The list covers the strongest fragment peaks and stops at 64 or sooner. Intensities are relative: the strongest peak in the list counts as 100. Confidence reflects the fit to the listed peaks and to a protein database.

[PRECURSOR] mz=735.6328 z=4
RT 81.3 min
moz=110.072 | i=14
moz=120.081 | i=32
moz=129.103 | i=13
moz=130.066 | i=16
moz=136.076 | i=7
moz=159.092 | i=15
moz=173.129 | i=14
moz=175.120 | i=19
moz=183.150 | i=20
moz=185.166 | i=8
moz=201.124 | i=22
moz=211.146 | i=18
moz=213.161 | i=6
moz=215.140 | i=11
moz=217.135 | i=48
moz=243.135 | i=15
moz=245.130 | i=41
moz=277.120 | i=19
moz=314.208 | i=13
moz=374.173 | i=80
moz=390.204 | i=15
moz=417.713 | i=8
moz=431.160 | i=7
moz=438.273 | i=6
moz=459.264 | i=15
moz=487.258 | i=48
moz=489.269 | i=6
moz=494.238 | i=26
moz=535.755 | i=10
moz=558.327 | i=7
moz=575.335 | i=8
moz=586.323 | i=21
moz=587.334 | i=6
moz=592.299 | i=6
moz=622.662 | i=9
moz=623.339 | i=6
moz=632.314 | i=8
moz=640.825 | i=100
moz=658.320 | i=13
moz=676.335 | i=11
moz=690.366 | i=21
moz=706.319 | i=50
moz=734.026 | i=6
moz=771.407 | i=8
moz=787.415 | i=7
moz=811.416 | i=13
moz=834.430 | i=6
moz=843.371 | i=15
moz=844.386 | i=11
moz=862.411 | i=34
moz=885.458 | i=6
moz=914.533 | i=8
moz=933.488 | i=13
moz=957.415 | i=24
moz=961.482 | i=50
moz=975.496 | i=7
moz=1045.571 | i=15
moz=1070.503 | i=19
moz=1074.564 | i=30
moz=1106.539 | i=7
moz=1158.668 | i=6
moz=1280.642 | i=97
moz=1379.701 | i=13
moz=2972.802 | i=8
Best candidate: FGVKDEWVLPFEIVPIINHPDFGDR
Assignment confidence: 99%
Also possible: none close
Modifications: none
Theoretical neutral mass: 2938.5018 Da
Precursor error: +0.1 ppm
Share of listed intensity explained: 82%
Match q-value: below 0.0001
Neutral mass: 2938.502 Da
Stretches of unproven order: F1-E6, P10-F11, E12-I13, P20-D21, F22-D24
Fragment matches: y1 175.120; y4 494.238; y6 706.319; y7 843.371; y8 957.415; y9 1070.503; y9^2+ 535.755; y10^2+ 592.299; y11 1280.642; y11^2+ 640.825; y12 1379.701; y12^2+ 690.366; y14^2+ 811.416; y16^2+ 933.488; y16^3+ 622.662; b6 676.335; b7 862.411; b8 961.482; b9 1074.564; y11-17^2+ 632.314; b6-18 658.320; int(LP-28) 183.150; int(VL-28) 185.166; int(LP) 211.146; int(VL) 213.161; int(EI-28) 215.140; int(PF-28) 217.135; int(EI) 243.135; int(PF) 245.130; int(FE) 277.120; int(PFE) 374.173; int(FEI) 390.204; int(DEW) 431.160; int(PIIN) 438.273; int(LPFE) 487.258; int(FEIV) 489.269; int(PIINH) 575.335; int(PFEIV) 586.323; imm(H) 110.072; imm(F) 120.081; imm(W) 159.092

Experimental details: Enzyme used for proteolysis: trypsin. Fragmentation type: HCD.